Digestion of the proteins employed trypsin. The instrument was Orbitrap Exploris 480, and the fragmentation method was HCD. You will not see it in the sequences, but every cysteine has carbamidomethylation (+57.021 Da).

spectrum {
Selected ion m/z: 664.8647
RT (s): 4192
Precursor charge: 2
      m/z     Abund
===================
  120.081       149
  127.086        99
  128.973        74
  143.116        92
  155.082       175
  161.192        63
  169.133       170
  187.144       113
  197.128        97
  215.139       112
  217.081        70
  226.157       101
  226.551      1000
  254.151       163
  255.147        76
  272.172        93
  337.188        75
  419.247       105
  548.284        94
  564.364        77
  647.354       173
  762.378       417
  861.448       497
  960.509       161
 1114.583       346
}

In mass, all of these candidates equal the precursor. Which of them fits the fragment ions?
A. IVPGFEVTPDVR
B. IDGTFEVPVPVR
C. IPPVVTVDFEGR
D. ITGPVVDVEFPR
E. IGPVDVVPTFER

Answer: D
The number of matched b and y ions is 0 for A, 1 for B, 0 for C, 9 for D and 0 for E.

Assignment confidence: 0.99
Fragment ions: 120.08 Imm-F; 127.09 GP-CO internal; 155.08 GP internal; 187.14 a(2); 197.13 b(2)-H2O; 215.14 b(2); 254.15 b(3)-H2O; 255.15 y(2)-NH3; 272.17 y(2); 419.25 y(3); 548.28 y(4); 647.35 y(5); 762.38 y(6); 861.45 y(7); 960.51 y(8); 1114.58 y(10)